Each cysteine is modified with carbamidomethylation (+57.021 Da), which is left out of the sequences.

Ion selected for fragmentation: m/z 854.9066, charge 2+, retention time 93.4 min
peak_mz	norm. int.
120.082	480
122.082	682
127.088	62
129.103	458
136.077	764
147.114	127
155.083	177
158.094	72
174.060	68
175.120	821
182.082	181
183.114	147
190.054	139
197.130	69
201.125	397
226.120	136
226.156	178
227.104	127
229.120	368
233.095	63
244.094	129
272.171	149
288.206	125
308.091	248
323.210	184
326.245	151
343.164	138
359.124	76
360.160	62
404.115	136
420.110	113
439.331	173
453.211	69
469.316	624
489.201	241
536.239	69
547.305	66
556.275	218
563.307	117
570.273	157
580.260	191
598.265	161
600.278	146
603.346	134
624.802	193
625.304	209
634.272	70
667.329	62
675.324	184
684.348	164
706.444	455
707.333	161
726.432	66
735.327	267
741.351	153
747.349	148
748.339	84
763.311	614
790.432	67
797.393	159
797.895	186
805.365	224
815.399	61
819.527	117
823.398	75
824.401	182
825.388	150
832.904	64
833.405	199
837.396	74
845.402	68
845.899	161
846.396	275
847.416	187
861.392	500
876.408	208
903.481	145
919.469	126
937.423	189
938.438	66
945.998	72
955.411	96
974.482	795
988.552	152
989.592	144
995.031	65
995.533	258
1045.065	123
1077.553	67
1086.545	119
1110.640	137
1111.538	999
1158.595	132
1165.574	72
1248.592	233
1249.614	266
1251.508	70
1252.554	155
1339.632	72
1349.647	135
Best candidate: DLMTHHLNFFYDR
Confidence: 99%
Also possible: none
Share of listed intensity explained: 43% | Stretches of unproven order: Y11-D12
Peak labels: 120.082 (imm F); 136.077 (imm Y); 158.094 (y1-NH3); 175.120 (y1); 201.125 (a2); 229.120 (b2); 360.160 (b3); 453.211 (y3); 556.275 (y8^2+); 570.273 (a5); 580.260 (b5-H2O); 598.265 (b5); 600.278 (y4); 624.802 (y9^2+); 625.304 (y9^2+ iso1); 675.324 (y10^2+); 707.333 (a6); 735.327 (b6); 747.349 (y5); 797.393 (y12^2+); 797.895 (y12^2+ iso1); 845.899 (p-H2O^2+); 846.396 (p-NH3^2+); 861.392 (y6); 974.482 (y7); 1111.538 (y8); 1248.592 (y9); 1349.647 (y10)

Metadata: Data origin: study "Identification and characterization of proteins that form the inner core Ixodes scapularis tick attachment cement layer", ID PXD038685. Species in the dataset: Ixodes scapularis and Oryctolagus cuniculus. The sample: extract: urea protein extract, trypsin digest. Proteins were proteolysed with trypsin. Acquired on Q Exactive HF.